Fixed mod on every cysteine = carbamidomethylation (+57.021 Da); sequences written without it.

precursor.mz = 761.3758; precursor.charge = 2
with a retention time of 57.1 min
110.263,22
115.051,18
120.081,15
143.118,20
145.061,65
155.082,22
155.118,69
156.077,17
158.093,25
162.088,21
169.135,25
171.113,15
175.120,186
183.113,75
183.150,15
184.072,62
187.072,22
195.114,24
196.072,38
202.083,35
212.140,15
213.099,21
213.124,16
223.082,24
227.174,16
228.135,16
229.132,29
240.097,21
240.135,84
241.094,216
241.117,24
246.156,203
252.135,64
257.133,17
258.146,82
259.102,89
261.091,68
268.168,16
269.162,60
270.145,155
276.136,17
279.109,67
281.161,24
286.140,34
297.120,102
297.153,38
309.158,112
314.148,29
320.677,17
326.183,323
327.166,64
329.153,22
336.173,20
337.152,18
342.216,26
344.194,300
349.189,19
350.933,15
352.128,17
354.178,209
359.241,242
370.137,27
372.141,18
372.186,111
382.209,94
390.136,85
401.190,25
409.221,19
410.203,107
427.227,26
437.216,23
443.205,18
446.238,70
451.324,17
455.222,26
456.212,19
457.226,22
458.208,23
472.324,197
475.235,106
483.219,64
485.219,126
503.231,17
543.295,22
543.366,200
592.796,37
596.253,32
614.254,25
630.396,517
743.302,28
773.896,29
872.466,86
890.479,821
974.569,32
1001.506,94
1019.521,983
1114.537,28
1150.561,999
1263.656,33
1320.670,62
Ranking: {"GGSGLMEEMSALLAR": "99%"}
Elemental formula: C62H108N18O22S2 | Error: +2.9 ppm | Cleavages seen: 12 of 14 | Protein's organism: Homo sapiens | Precursor neutral mass: 1520.737 Da | Residues whose order the peaks leave open: E8-M9
Ions assigned: 115.05 b_2 | 143.12 int(GL-CO) | 145.06 int(GS) | 158.09 y_1-NH3 | 171.11 int(GL) | 175.12 y_1 | 184.07 b_3-H2O | 202.08 b_3 | 227.17 int(LL) | 229.13 y_2-NH3 | 240.14 int(SGL-H2O) | 241.09 b_4-H2O | 246.16 y_2 | 258.15 int(SGL) | 259.10 b_4 | 261.09 int(ME) | 342.22 y_3-NH3 | 344.19 a_5 | 354.18 b_5-H2O | 359.24 y_3 | 372.19 b_5 | 390.14 int(MEE) | 472.32 y_4 | 475.24 a_6 | 485.22 b_6-H2O | 503.23 b_6 | 543.37 y_5 | 614.25 b_7-H2O | 630.40 y_6 | 743.30 b_8-H2O | 872.47 y_8-H2O | 890.48 y_8 | 1001.51 y_9-H2O | 1019.52 y_9 | 1150.56 y_10 | 1263.66 y_11 | 1320.67 y_12

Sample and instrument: The sample was taken from Homo sapiens. Fragmentation method: HCD.